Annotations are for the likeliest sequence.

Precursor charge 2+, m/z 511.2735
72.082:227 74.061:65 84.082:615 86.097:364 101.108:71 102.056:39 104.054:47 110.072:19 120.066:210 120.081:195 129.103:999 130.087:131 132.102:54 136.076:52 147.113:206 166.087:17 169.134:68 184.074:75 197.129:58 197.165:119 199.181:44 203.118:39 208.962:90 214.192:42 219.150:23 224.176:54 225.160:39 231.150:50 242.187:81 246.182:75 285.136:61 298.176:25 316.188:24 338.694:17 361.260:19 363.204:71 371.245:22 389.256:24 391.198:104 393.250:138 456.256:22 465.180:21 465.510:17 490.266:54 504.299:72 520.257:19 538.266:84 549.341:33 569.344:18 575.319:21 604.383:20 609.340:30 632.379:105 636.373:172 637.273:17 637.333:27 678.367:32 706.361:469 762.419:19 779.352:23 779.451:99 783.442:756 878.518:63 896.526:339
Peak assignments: {"Imm-V": 72.082, "Imm-T": 74.061, "Imm-K-NH3": 84.082, "Imm-L/I": 86.097, "a1+": 101.108, "y1-H2O+": 102.056, "Imm-M": 104.054, "y1+": 120.066, "Imm-F": 120.081, "a2+": 214.192, "b2-H2O+": 224.176, "b2-NH3+": 225.160, "b2+": 242.187, "y3-H2O+": 298.176, "y3+": 316.188, "a3+": 361.260, "b3-H2O+": 371.245, "b3+": 389.256, "int(FEGM)": 465.180, "b5+": 575.319, "a6+": 678.367, "b6+": 706.361}
Interpretation: KIFEGMPVT [very high]
Chemical formula: C47H76N10O13S
Theoretical neutral mass: 1020.5314 Da
Error: +1.0 ppm
Species: Homo sapiens
Measured neutral mass: 1020.532 Da

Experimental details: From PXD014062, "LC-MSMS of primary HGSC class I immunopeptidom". Sample from Homo sapiens. Sample details: material: ovarian tumor tissue; clinical group: high-grade serous ovarian carcinoma; extract: MHC class I immunoprecipitated peptides (W6/32). The workflow contained no protease digestion step. Mass spectrometer used: Q Exactive HF.